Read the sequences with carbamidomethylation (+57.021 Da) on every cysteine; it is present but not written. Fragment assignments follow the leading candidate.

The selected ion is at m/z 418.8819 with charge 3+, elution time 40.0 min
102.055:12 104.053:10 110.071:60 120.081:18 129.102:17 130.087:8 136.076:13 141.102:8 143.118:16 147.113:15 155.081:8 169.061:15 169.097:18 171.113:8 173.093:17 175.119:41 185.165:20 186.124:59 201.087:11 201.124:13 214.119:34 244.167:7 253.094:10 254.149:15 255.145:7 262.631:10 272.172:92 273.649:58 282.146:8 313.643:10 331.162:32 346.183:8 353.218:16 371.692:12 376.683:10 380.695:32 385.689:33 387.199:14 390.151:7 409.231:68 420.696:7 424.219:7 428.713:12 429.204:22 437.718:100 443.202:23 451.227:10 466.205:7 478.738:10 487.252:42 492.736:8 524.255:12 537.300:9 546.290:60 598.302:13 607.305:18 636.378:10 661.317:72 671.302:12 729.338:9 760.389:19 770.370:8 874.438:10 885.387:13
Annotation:
y1 +R: 175.119
y2 +P: 272.172
y3 +H: 409.231
y4 +H: 546.290
y4²⁺: 273.649
y5 +D: 661.317
y5²⁺: 331.162
y6 +V: 760.389
y6²⁺: 380.695
y7²⁺ +N: 437.718
y8²⁺ +V: 487.252
b2 +[-17.0265]-QG: 169.061
b3 +L: 282.146
y2-NH3: 255.145
y6-H2O²⁺: 371.692
y7-H2O²⁺: 428.713
y7-NH3²⁺: 429.204
y8-NH3²⁺: 478.738
a3: 254.149
int(GL-CO): 143.118
int(GL): 171.113
int(VN-CO): 186.124
int(VN): 214.119
int(DH): 253.094
int(DHH): 390.151
int(NVDH): 466.205
H immonium: 110.071
Candidate: [-17.0265]-QGLVNVDHHPR (confident, 99%)
Modifications: cyclisation to pyroglutamate on the N-terminus; Elemental formula: C54H83N19O16; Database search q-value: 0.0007; Measured neutral mass: 1253.624 Da; Order not fixed by the main ion series: Q1-G2

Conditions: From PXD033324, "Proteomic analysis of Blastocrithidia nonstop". Recorded for this sample: organism: Blastocrithidia nonstop; strain: p57; material: cells; extract: tryptic peptides (FASP). Digestion enzyme: trypsin. Acquisition details: instrument LTQ Orbitrap Elite, fragmentation HCD.